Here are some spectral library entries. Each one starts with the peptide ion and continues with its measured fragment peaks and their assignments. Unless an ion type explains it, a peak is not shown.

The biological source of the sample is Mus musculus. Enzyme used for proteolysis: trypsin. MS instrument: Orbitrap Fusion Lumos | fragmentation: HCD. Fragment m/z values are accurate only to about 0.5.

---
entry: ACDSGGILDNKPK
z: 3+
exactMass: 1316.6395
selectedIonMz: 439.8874
mzs: [147.1, 157.1, 175.1, 226.2, 244.2, 262.2, 372.2, 443.0, 471.3, 486.3, 515.1, 601.3, 602.3, 714.4, 715.4]
intensities: [1000, 142, 439, 283, 513, 586, 112, 112, 265, 243, 162, 412, 212, 662, 282]
label: ["y(1)", "b(2)-H2O", "b(2)", "y(2)-H2O", "y(2)", "a(3)", "y(3)", "y(8)++", "y(9)++", "y(4)", "y(10)++", "y(5)", "y(5) M+1", "y(6)", "y(6) M+1"]
Match confidence: confident, 99%

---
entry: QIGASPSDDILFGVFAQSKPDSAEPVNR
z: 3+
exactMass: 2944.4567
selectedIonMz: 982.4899
mzs: [175.1, 214.2, 242.2, 282.2, 440.3, 457.2, 485.4, 557.1, 613.4, 641.3, 772.3, 851.6, 853.5, 925.1, 976.6, 984.5, 1199.5, 1200.5, 1245.0, 1288.8, 1327.7, 1353.0, 1398.8, 1545.8, 1546.8, 1701.9]
intensities: [250, 416, 188, 186, 155, 136, 315, 136, 143, 126, 376, 238, 136, 325, 185, 1000, 300, 122, 274, 232, 130, 205, 218, 199, 160, 250]
label: ["y(1)", "a(2)", "b(2)", "b(3)-NH3", "b(5)-NH3", "b(5)", "y(4)", "y(10)++", "a(7)", "b(7)", "y(7)", "y(16)++", "b(9)-H2O or y(24)-H2O+++", "y(17)++", "precursor-H2O+++", "y(9) or b(10)", "y(11)", "y(11) M+1", "y(23)++", "y(24)++", "y(12)", "y(26)++", "y(13)", "y(14)", "y(14) M+1", "y(16)"]
Match confidence: confident, 99%

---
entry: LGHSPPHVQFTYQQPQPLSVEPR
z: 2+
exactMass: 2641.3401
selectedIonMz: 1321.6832
mzs: [255.1, 272.2, 308.2, 377.2, 395.3, 401.2, 474.3, 492.2, 587.3, 708.4, 726.4, 797.5, 798.5, 807.4, 825.5, 826.4, 953.5, 1022.6, 1023.5, 1027.8, 1076.3, 1124.9, 1150.7, 1151.6, 1168.4, 1227.9, 1278.7, 1279.8, 1313.0, 1441.7, 1442.7, 1542.9, 1543.8, 1620.8, 1621.8, 1689.9, 1690.9, 1801.0, 1818.0, 1819.0, 1917.0, 1918.0]
intensities: [39, 279, 69, 39, 109, 57, 39, 43, 81, 37, 56, 198, 71, 49, 84, 48, 62, 252, 140, 125, 72, 1000, 88, 44, 103, 67, 82, 39, 164, 66, 51, 77, 85, 49, 46, 87, 93, 44, 144, 149, 64, 73]
label: ["y(2)-NH3", "y(2)", "b(3)", "b(4)-H2O", "b(4)", "y(3)", "b(5)-H2O", "b(5)", "y(5)", "b(7)-H2O", "b(7)", "y(7)", "y(7) M+1", "b(8)-H2O", "b(8)", "b(8) M+1", "b(9)", "y(9)", "y(9) M+1", "y(17)++", "y(18)++", "y(19)++", "y(10)", "y(10) M+1", "y(20)++", "y(21)-H2O++", "y(11)", "y(11) M+1", "precursor-H2O++", "y(12)", "y(12) M+1", "y(13)", "y(13) M+1", "b(14)", "b(14) M+1", "y(14)", "y(14) M+1", "y(15)-NH3", "y(15)", "y(15) M+1", "y(16)", "y(16) M+1"]
Match confidence: confident, 99%

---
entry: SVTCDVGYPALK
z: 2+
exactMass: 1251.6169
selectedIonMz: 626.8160
mzs: [129.1, 136.0, 147.2, 159.1, 169.2, 187.1, 242.2, 260.2, 270.2, 288.3, 331.2, 373.2, 391.2, 410.2, 428.3, 429.3, 488.2, 573.4, 591.3, 617.9, 648.4, 649.4, 747.4, 748.4, 807.4, 862.5, 863.5, 965.5, 966.5, 1066.5, 1067.5]
intensities: [69, 70, 91, 1000, 72, 427, 35, 99, 37, 89, 30, 45, 47, 40, 711, 157, 64, 36, 85, 63, 427, 113, 185, 93, 31, 188, 70, 195, 83, 366, 154]
label: ["y(1)-H2O", "Y immonium", "y(1)", "a(2)", "b(2)-H2O", "b(2)", "y(2)-H2O", "y(2) or a(3)", "b(3)-H2O", "b(3)", "y(3)", "b(4)-H2O", "b(4)", "y(4)-H2O", "y(4)", "y(4) M+1", "b(5)-H2O", "y(5)-H2O", "y(5)", "precursor-H2O++", "y(6)", "y(6) M+1", "y(7)", "y(7) M+1", "b(8)-H2O", "y(8)", "y(8) M+1", "y(9)", "y(9) M+1", "y(10)", "y(10) M+1"]
Match confidence: confident, 99%

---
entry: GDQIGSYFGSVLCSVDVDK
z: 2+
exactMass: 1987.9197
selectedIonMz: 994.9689
mzs: [173.1, 244.2, 262.2, 273.2, 283.2, 301.2, 343.2, 361.2, 386.2, 414.2, 476.2, 477.1, 540.3, 558.3, 575.3, 662.3, 663.3, 704.3, 765.4, 766.4, 878.4, 879.4, 908.4, 977.5, 978.4, 1064.6, 1065.5, 1121.5, 1122.5, 1268.6, 1269.6, 1431.7, 1432.8, 1518.7, 1557.7, 1575.8, 1576.8, 1688.8]
intensities: [294, 177, 260, 222, 151, 1000, 128, 215, 137, 111, 526, 77, 96, 91, 224, 392, 80, 83, 456, 91, 669, 143, 107, 171, 87, 202, 78, 799, 200, 625, 208, 264, 121, 182, 91, 582, 281, 99]
label: ["b(2)", "y(2)-H2O", "y(2)", "a(3)", "b(3)-H2O", "b(3)", "y(3)-H2O", "y(3)", "a(4)", "b(4)", "y(4)", "y(4) M+1", "b(6)-H2O", "b(6)", "y(5)", "y(6)", "y(6) M+1", "b(7)-NH3", "y(7)", "y(7) M+1", "y(8)", "y(8) M+1", "b(9)-NH3", "y(9)", "y(9) M+1", "y(10)", "y(10) M+1", "y(11)", "y(11) M+1", "y(12)", "y(12) M+1", "y(13)", "y(13) M+1", "y(14)", "y(15)-H2O", "y(15)", "y(15) M+1", "y(16)"]
Match confidence: confident, 99%